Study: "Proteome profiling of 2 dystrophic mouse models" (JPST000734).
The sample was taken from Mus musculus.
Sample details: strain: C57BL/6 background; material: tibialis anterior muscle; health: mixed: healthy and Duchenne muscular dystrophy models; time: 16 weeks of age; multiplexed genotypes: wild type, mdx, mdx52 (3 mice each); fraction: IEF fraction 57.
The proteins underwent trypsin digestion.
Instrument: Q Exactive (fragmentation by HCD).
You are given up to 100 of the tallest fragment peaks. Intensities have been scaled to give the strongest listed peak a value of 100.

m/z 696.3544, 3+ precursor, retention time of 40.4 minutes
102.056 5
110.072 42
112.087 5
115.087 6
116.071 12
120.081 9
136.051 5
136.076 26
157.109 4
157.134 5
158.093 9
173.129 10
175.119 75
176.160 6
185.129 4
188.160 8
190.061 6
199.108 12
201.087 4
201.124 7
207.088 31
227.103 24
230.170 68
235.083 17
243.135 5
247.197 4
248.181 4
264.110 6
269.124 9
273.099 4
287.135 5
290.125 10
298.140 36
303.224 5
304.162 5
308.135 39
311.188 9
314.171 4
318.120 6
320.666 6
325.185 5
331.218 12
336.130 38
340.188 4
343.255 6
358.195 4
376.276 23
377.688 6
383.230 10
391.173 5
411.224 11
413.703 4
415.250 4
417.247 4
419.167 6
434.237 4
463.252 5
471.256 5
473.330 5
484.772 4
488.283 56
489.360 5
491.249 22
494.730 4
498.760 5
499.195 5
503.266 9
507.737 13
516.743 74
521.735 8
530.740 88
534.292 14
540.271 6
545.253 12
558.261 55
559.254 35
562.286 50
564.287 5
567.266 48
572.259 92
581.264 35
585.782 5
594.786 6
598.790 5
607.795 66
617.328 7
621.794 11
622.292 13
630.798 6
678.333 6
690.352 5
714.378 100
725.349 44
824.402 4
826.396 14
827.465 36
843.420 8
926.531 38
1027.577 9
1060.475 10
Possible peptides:
1. [+229.1629]-TC[+57.0215]AYTN[-17.0265]HTVLPEALER, probability 0.75
2. anything else, probability 0.25
Precursor neutral mass: 2086.041 Da
Peak labels: 102.056 imm. E, 110.072 imm. H, 112.087 imm. R-17, 136.076 imm. Y, 157.109 y1-18, 157.134 int. AL-28, 158.093 y1-17, 173.129 int. TV-28, 175.119 y1, 185.129 int. AL, 199.108 int. PE-28, 201.087 int. EA, 201.124 int. TV, 207.088 int. N[-17.0265]H-28, 227.103 int. PE, 230.170 whole tag, 235.083 int. N[-17.0265]H, 243.135 int. LE, 287.135 y2-17, 298.140 int. PEA, 303.224 a1, 304.162 y2, 314.171 int. EAL, 318.120 int. TN[-17.0265]H-18, 331.218 b1, 336.130 int. TN[-17.0265]H, 340.188 int. LPE, 411.224 int. LPEA, 417.247 y3, 463.252 a2, 471.256 y4-17, 488.283 y4, 491.249 b2, 499.195 int. YTN[-17.0265]H, 521.735 b7-18^2, 530.740 b7^2, 534.292 a3, 540.271 int. PEALE, 562.286 b3, 572.259 b8-18^2, 581.264 b8^2, 617.328 y5, 621.794 b9-18^2, 622.292 b9-18^2+i, 630.798 b9^2, 678.333 b10-18^2, 690.352 precursor-18^3, 714.378 y6, 725.349 b4, 826.396 b5, 827.465 y7, 926.531 y8, 1027.577 y9, 1060.475 b7